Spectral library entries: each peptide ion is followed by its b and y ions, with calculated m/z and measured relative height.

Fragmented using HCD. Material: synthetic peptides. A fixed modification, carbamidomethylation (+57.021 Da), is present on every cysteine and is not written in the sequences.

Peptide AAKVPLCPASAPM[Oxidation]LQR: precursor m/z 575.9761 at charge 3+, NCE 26
[143.081,4] b2
[175.119,3] y1
[271.176,4] b3
[290.694,2] b6^2+
[303.178,3] y2
[330.679,38] y5^2+
[366.197,7] y6^2+
[370.245,20] b4
[370.710,32] b7^2+
[409.713,3] y7^2+
[416.262,3] y3
[419.236,14] b8^2+
[454.755,14] b9^2+
[467.298,4] b5
[493.758,66] y9^2+
[498.271,6] b10^2+
[533.789,2] b11^2+
[563.297,2] y4
[573.773,8] y10^2+
[580.382,40] b6
[660.350,100] y5
[678.842,6] y12^2+
[728.376,4] y13^2+
[731.387,23] y6
[740.412,66] b7
[792.423,6] y14^2+
[818.419,75] y7
[889.456,13] y8
[908.502,6] b9
[986.509,67] y9
[995.534,3] b10
[1066.571,6] b11

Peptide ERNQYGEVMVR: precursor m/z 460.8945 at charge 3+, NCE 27
[175.119,14] y1
[203.118,6] y3^2+
[252.652,8] y4^2+
[264.630,6] b4^2+
[274.187,17] y2
[286.151,4] b2
[346.162,3] b5^2+
[374.672,3] b6^2+
[400.194,8] b3
[405.228,68] y3
[427.215,2] y7^2+
[439.194,3] b7^2+
[488.728,1] b8^2+
[504.296,77] y4
[528.253,75] b4
[603.782,1] b10^2+
[626.317,1] y10^2+
[633.339,36] y5
[690.360,100] y6
[748.337,18] b6
[853.424,8] y7
[877.380,25] b7
[976.448,3] b8

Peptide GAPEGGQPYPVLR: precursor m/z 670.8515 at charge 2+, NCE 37
[129.066,3] b2
[175.119,13] y1
[226.119,3] b3
[288.203,4] y2
[372.724,1] y6^2+
[387.271,2] y3
[412.183,1] b5
[469.204,13] b6
[484.324,22] y4
[597.263,1] b7
[606.822,6] y11^2+
[647.388,5] y5
[744.440,100] y6
[872.499,5] y7
[929.520,12] y8
[986.542,50] y9
[1115.584,21] y10
[1212.637,4] y11

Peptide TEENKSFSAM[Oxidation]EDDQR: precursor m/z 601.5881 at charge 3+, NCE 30
[175.119,10] y1
[231.098,83] b2
[303.178,100] y2
[360.140,8] b3
[405.158,23] y6^2+
[418.204,22] y3
[440.677,11] y7^2+
[462.209,5] b8^2+
[474.183,3] b4
[484.193,3] y8^2+
[497.727,2] b9^2+
[533.231,44] y4
[571.245,3] b10^2+
[602.278,14] b5
[662.274,89] y5
[665.291,17] y11^2+
[689.310,10] b6
[722.312,23] y12^2+
[786.833,75] y13^2+
[809.309,45] y6
[836.378,6] b7
[851.355,18] y14^2+
[880.346,21] y7
[923.411,8] b8
[967.379,29] y8
[994.448,12] b9
[1114.447,14] y9
[1201.479,18] y10

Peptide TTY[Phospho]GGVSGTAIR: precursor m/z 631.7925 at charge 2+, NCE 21
[175.119,10] y1
[203.103,50] b2
[288.203,6] y2
[359.240,10] y3
[446.132,21] b3
[460.288,7] y4
[503.154,10] b4
[517.309,33] y5
[530.745,29] y10^2+
[560.175,3] b5
[581.269,27] y11^2+
[604.341,78] y6
[659.244,26] b6
[703.410,13] y7
[746.276,10] b7
[760.431,19] y8
[817.453,52] y9
[904.345,2] b9
[1060.482,100] y10
[1088.466,9] b11

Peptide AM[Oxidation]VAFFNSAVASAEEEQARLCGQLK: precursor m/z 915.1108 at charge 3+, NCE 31
[147.113,9] y1
[219.080,100] b2
[260.197,10] y2
[318.148,76] b3
[388.255,2] y3
[389.185,25] b4
[445.277,10] y4
[536.254,8] b5
[605.308,8] y5
[683.322,2] b6
[718.392,5] y6
[766.380,4] y13^2+
[809.896,12] y14^2+
[845.415,27] y15^2+
[874.493,8] y7
[894.949,22] y16^2+
[930.468,20] y17^2+
[945.530,8] y8
[973.984,23] y18^2+
[1031.005,31] y19^2+
[1073.588,9] y9
[1104.539,38] y20^2+
[1178.073,31] y21^2+
[1202.631,8] y10
[1213.592,31] y22^2+
[1263.126,16] y23^2+
[1331.674,9] y11
[1460.716,8] y12
[1531.753,12] y13
[1618.785,19] y14
[1689.823,19] y15
[1788.891,8] y16

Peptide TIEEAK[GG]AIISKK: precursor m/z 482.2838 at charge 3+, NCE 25
[147.113,2] y1
[215.139,12] b2
[344.182,1] b3
[362.240,3] y3
[451.295,1] y7^2+
[475.324,5] y4
[486.814,5] y8^2+
[551.335,6] y9^2+
[588.408,3] y5
[615.856,100] y10^2+
[659.445,3] y6
[672.398,7] y11^2+

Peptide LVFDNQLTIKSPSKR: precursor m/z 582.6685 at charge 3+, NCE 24
[213.160,17] b2
[574.331,1] y5
[636.375,6] y11^2+
[693.889,11] y12^2+
[767.423,100] y13^2+
[816.957,7] y14^2+

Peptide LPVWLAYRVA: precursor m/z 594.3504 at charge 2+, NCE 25
[211.144,42] b2
[310.213,32] b3
[345.224,7] y3
[489.282,9] y8^2+
[496.292,32] b4
[500.292,20] b8^2+
[508.288,19] y4
[537.808,100] y9^2+
[549.827,23] b9^2+
[579.325,63] y5
[609.376,20] b5
[680.413,6] b6
[692.409,65] y6
[878.488,97] y7
[977.557,45] y8
[1074.609,20] y9